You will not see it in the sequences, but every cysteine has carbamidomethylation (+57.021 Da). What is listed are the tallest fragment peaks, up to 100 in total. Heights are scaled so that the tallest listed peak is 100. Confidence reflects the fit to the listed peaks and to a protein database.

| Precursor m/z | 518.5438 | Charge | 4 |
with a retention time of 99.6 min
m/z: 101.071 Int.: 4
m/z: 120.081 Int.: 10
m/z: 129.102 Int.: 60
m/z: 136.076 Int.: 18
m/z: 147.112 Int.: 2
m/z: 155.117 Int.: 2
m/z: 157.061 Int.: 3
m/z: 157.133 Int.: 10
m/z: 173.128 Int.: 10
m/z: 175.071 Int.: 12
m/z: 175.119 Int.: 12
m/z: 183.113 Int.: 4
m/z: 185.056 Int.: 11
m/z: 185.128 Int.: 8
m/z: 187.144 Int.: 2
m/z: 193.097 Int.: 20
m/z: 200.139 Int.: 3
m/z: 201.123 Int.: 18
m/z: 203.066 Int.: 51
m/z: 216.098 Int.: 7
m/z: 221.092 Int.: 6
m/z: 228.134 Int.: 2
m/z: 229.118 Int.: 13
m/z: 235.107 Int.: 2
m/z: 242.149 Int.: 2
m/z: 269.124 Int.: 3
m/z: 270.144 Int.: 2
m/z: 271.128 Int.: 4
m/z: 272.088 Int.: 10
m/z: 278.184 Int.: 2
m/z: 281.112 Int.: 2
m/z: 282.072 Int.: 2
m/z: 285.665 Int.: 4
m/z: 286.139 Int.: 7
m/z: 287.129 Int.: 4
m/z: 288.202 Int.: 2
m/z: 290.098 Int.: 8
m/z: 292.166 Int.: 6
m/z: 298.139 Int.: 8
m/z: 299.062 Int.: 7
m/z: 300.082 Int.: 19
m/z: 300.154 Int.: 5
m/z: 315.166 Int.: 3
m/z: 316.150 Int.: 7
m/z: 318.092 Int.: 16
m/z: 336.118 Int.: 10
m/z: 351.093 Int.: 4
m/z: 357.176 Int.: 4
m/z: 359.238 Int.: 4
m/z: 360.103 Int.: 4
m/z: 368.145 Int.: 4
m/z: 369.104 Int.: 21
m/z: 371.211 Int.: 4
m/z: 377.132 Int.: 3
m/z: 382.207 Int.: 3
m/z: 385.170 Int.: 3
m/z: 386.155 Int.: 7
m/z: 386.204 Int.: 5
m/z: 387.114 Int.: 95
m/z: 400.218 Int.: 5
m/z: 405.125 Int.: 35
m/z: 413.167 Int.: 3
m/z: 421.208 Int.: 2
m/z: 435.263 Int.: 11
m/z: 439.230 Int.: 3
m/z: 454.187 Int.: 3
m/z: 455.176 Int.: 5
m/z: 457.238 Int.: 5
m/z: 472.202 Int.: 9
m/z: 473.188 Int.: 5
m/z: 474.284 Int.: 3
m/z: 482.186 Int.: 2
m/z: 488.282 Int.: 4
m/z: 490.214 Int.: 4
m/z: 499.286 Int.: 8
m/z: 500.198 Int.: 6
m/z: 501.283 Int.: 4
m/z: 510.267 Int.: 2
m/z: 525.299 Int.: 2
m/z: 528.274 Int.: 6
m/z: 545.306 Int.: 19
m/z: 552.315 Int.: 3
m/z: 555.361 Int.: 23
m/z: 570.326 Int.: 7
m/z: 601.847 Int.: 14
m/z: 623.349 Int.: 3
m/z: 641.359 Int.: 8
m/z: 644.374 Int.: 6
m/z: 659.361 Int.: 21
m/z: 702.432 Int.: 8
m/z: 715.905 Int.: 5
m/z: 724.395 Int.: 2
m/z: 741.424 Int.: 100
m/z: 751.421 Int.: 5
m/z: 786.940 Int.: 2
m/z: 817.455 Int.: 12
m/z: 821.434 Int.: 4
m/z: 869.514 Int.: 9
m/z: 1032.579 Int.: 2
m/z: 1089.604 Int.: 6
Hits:
#1 IASQVAALDLGYKPGVEAIR (prob. 99%)
Formula: C93H155N25O28 | Calculated mass: 2070.1473 Da | Backbone bonds with an ion: 16 of 19 | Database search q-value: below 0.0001 | Protein match: NADH-ubiquinone oxidoreductase 75 kDa subunit, mitochondrial (Ndufs1, Q91VD9) | Organism: Mus musculus | Neutral mass: 2070.146 Da
Peak identities:
y7+	741.424
y12++	659.361
y10++	545.306
imm Y	136.076
y11++	601.847
y1+	175.119
y8++	435.263
a2+	157.133
y8+	869.514
b2+	185.128
b7+	641.359
b5+	499.286
internal-DLG	286.139
b6+	570.326
y6+	644.374
y10+	1089.604
y14++	751.421
y13++	715.905
internal-ASQV	386.204
b4+	400.218
internal-ALD	300.154
y4+	488.282
imm Q	101.071
y5-NH3++	285.665
y7++	371.211
y3+	359.238
internal-GVEA	357.176
y14+++	501.283
internal-SQV	315.166
b4-H2O+	382.207
b7-H2O+	623.349
b6-H2O+	552.315
y7-NH3+	724.395
y15++	786.940
y2+	288.202
y9+	1032.579
internal-VAA	242.149
Likely also present: GYDFPAVLR [z=2] - b2+ 221.092, b3+ 336.118, y5+ 555.361, y6+ 702.432, y7+ 817.455

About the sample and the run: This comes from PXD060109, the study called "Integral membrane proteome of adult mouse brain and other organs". Origin (species): Mus musculus. Experimental condition: genotype: wild type; material: heart; extract: integral membrane fraction (carbonate-extracted); time: adult. Digestion was done with trypsin.